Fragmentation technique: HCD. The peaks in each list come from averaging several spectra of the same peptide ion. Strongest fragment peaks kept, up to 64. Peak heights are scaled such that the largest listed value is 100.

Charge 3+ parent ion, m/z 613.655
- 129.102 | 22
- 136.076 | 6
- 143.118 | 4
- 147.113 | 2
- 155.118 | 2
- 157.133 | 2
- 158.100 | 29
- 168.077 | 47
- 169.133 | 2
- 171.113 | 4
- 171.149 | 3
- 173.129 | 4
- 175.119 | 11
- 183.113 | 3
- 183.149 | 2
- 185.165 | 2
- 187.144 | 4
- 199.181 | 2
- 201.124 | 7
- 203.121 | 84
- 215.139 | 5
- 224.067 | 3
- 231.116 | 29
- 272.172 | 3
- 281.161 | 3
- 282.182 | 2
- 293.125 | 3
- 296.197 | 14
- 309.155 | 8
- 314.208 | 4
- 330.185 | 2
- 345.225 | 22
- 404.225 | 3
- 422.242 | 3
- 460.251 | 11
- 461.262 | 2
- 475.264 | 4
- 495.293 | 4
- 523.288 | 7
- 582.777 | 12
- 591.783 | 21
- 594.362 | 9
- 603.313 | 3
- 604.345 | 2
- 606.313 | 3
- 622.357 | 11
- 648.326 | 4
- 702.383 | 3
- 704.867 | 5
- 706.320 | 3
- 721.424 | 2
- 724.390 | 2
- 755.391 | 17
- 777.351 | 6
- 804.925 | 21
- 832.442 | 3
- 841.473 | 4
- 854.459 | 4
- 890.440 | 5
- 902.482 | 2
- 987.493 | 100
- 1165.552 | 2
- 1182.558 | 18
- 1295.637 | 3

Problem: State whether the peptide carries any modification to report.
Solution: The answer is yes: acetylation on H7 and oxidation on P8.

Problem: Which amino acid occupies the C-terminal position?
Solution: It is arginine (R).

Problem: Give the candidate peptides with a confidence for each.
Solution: {"MVVTLIH(ac)P(ox)IAMDDGLR": "fairly confident"}

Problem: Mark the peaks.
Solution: 143.118 [internal GL-CO]; 171.113 [internal GL]; 173.129 [internal VT-CO]; 175.119 [y1+]; 183.113 [internal VT-H2O]; 187.144 [internal TL-CO]; 201.124 [internal VT]; 203.121 [a2+]; 215.139 [internal TL]; 231.116 [b2+]; 293.125 [internal H(ac)P(ox)]; 296.197 [internal VTL-H2O]; 314.208 [internal VTL]; 330.185 [b3+]; 345.225 [y3+]; 460.251 [y4+]; 461.262 [y4+ 13C]; 475.264 [b8++]; 582.777 [y10-H2O++]; 591.783 [y10++]; 648.326 [y11++]; 704.867 [y12++]; 706.320 [y6+]; 755.391 [y13++]; 777.351 [y7+]; 804.925 [y14++]; 854.459 [y15++]; 890.440 [y8+]; 1182.558 [y10+]; 1295.637 [y11+]

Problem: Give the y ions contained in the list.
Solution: y1, y3, y4, y6, y7, y8, y10, y11, y12, y13, y14 and y15.

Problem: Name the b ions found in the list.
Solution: b2, b3 and b8.

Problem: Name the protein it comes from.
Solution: Elongation factor Tu 2 (tufB, P0CE48), residues 359 to 374; number of other genes with the same peptide: 1.